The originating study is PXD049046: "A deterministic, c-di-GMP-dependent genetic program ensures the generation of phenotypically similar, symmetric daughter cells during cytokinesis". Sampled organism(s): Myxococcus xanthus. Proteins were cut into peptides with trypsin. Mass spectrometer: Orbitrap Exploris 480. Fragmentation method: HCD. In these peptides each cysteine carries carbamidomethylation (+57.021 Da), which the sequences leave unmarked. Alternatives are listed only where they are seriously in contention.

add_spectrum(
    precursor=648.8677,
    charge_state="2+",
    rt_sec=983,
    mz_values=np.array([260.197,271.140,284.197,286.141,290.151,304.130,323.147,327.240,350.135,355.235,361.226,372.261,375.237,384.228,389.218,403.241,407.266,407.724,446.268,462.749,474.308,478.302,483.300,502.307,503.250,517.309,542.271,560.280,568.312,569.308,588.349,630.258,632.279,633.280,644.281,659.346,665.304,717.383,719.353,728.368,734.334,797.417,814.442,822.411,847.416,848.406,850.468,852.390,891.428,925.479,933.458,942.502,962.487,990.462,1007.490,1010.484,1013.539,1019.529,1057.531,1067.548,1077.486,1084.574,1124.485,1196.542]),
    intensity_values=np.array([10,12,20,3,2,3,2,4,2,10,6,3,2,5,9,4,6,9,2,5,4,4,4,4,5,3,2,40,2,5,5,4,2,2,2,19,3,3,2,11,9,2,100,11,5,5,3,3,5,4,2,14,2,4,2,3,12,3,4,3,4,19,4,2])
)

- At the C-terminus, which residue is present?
  R, arginine.

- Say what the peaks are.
  375.237 y3; 446.268 y4; 517.309 y5; 588.349 y6; 717.383 y7; 814.442 y8; 407.724 y8^2; 942.502 y9; 1013.539 y10; 1084.574 y11; 284.197 b3; 355.235 b4; 797.417 y8-17; 925.479 y9-17; 462.749 y9-18^2; 1067.548 y11-17; 327.240 a4; 271.140 internal AAQ

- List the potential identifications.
  LVAAQPEAAASLR, 0.99